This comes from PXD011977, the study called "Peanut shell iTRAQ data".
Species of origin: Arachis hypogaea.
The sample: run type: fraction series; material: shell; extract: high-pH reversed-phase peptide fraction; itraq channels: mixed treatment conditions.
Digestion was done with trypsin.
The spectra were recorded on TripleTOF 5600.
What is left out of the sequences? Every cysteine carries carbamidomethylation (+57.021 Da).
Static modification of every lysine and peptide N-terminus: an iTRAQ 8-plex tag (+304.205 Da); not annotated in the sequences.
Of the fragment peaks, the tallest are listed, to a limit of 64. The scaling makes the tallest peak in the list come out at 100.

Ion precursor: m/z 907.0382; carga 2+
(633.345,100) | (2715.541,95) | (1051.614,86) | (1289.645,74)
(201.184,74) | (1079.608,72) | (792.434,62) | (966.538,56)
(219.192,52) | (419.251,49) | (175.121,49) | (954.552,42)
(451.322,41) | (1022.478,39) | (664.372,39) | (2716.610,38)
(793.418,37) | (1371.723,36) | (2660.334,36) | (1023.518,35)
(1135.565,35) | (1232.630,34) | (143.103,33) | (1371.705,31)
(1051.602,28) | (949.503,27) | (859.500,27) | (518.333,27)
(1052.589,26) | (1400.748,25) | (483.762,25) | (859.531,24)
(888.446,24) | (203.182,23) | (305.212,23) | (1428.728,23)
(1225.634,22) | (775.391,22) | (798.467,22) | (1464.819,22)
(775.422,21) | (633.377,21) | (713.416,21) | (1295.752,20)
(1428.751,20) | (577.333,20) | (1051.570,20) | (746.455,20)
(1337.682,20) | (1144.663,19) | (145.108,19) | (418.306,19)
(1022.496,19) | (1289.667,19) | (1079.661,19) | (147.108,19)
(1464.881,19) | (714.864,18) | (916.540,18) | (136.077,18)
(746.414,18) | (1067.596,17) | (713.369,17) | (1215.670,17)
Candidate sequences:
- NVDILGVEFAK [about even]
- NVDIIGVEFAK [about even]
I/L variants: identical fragment masses.
Precursor neutral mass: 1812.062 Da
What each peak is under the best match:
intact tag	305.212
b1+	419.251
y1+	451.322
b2+	518.333
b3+	633.345
y4+	798.467
b5+	859.531
b6+	916.540
y6+	954.552
b8+	1144.663
y9+	1295.752